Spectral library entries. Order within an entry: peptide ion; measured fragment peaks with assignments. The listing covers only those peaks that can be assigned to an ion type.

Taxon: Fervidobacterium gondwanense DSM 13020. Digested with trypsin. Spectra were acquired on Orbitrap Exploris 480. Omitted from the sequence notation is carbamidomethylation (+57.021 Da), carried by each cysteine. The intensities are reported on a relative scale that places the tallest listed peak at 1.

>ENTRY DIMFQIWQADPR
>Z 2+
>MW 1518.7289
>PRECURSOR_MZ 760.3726
|M/Z|Abundance|assignment|
|-----|-----|-----|
|272.172|1.000|y2|
|201.123|0.269|a2|
|229.119|0.267|b2|
|772.377|0.186|y6|
|885.462|0.134|y7|
|360.160|0.115|b3|
|1160.585|0.102|y9|
|1013.519|0.094|y8|
|407.174|0.084|MFQ internal|
|276.134|0.076|FQ internal|
|255.146|0.049|y2-NH3|
|586.295|0.047|y5|
|175.120|0.039|y1|
|120.080|0.037|immonium F|
$$$$
Confidence: secure, 99%

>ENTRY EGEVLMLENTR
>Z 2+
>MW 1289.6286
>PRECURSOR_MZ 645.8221
|M/Z|Abundance|assignment|
|-----|-----|-----|
|763.377|1.000|y6|
|876.457|0.978|y7|
|632.333|0.445|y5|
|316.115|0.312|b3|
|975.535|0.263|y8|
|298.103|0.219|b3-H2O|
|397.170|0.182|b4-H2O|
|519.251|0.182|y4|
|169.061|0.143|b2-H2O|
|187.071|0.143|b2|
|390.209|0.124|y3|
|415.184|0.092|b4|
|229.118|0.081|EV internal|
|245.130|0.074|LM internal|
|387.187|0.071|a4|
|510.246|0.059|b5-H2O|
|175.120|0.053|y1|
|201.122|0.049|EV-CO internal|
$$$$
Confidence: secure, 99%